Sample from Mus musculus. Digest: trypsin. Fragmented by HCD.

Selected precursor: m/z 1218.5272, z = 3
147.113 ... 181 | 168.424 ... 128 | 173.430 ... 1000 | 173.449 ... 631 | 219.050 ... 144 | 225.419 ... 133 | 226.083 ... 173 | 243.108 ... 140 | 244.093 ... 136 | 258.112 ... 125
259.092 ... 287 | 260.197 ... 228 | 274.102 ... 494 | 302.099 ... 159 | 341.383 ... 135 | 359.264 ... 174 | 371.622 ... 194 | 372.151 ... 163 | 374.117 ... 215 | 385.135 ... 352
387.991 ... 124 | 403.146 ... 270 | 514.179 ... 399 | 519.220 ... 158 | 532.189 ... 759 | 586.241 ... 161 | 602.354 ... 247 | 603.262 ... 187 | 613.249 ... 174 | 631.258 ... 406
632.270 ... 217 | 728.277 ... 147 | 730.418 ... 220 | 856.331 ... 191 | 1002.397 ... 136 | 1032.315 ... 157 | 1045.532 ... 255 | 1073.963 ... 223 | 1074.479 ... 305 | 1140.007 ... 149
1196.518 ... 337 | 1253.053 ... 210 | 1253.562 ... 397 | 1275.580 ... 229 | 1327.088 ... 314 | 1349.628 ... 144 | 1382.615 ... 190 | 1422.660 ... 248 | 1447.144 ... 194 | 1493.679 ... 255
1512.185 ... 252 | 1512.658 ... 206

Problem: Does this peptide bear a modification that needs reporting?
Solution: No, there is none to report.

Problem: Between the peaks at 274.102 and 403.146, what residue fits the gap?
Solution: Gap: 129.044 | Match: glutamate (E) | Residue mass: 129.043

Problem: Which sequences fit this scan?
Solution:
  TGDEEVNQEFINMNESDAHAFDDEWQNEVLK (confidence 0.99)

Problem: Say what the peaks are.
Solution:
- b5, 532.189
- b3, 274.102
- b6, 631.258
- b5-H2O, 514.179
- y21(2+) isotope, 1253.562
- b4-H2O, 385.135
- y20(2+), 1196.518
- int. EE, 259.092
- b4, 403.146
- y12, 1493.679
- y8, 1045.532
- y25(2+), 1512.185
- y11, 1422.660
- y5, 602.354
- y10, 1275.580
- y2, 260.197
- y18(2+), 1073.963
- y6, 730.418
- int. DEE, 374.117
- y21(2+), 1253.053
- b8-NH3, 856.331
- y23-NH3(2+), 1382.615
- a6, 603.262
- y1, 147.113
- y3, 359.264
- b6-H2O, 613.249
- int. NE-H2O, 226.083
- int. NQE, 372.151
- int. GDE, 302.099
- int. NQEF, 519.220
- b7-NH3, 728.277
- int. NQ, 243.108
- b9, 1002.397
- int. NE, 244.093